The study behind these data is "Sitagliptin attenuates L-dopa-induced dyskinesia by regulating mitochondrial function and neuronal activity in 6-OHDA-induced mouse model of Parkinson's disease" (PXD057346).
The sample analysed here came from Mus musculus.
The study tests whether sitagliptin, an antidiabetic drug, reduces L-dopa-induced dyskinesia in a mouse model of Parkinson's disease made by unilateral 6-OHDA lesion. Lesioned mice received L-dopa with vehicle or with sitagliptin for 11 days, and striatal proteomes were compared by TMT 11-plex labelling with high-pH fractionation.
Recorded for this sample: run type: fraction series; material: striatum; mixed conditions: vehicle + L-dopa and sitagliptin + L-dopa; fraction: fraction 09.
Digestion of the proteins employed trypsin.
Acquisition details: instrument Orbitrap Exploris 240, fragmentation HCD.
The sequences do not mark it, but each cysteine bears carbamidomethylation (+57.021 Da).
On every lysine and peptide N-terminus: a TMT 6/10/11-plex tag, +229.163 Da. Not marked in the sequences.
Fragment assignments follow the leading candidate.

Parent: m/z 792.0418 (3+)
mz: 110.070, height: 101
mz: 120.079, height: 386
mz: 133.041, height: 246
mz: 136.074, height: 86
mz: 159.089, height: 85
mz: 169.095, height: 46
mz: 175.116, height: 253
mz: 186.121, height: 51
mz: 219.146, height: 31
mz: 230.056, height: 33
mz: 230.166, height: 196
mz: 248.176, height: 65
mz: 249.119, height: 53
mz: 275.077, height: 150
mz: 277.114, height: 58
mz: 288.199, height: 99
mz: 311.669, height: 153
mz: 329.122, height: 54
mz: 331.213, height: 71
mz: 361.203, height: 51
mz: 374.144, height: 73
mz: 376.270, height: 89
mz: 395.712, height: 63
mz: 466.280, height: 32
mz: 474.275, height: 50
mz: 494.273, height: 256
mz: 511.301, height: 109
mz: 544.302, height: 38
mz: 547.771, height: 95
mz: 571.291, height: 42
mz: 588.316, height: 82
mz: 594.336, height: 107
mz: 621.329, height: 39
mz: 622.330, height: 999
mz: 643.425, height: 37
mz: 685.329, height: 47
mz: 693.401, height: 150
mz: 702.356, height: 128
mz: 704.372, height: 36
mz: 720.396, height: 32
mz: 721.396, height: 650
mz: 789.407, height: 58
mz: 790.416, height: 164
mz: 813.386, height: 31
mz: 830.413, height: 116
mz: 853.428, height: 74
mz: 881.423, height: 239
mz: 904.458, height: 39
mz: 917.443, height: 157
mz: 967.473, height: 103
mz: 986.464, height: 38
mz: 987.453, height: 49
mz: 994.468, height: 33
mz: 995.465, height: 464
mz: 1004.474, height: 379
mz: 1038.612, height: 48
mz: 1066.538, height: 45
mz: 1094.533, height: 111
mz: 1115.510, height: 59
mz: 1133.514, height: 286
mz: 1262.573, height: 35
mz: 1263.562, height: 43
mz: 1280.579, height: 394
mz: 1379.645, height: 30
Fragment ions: y1 +R 175.116, y2 +L 288.199, y3 +W 474.275, y4 +N 588.316, y5 +N 702.356, y6 +Q 830.413, y7 +S 917.443, y8 +S 1004.474, y9 +E 1133.514, y10 +F 1280.579, y11 +V 1379.645, b1 +T 331.213, b2 +Y 494.273, b3 +Q 622.330, b4 +V 721.396, b5 +C 881.423, b6 +N 995.465, b7 +V 1094.533, y4-NH3 571.291, y5-NH3 685.329, y6-NH3 813.386, y8-H2O 986.464, y8-NH3 987.453, y9-H2O 1115.510, y10-H2O 1262.573, y10-NH3 1263.562, b4-NH3 704.372, a2 466.280, a3 594.336, a4 693.401, a5 853.428, a6 967.473, a7 1066.538, int(FE-CO) 249.119, int(CN) 275.077, int(FE) 277.114, int(VCN) 374.144, Imm-F 120.079, Imm-C(cam) 133.041, Imm-Y 136.074, Imm-W 159.089, whole tag 230.166
Candidate peptides: {"TYQVCNVFESSQNNWLR": "99%"}
Mods: only the fixed ones | Elemental formula: C101[13C]4H157N28[15N]O32S | Organism: Mus musculus | Order not fixed by the main ion series: none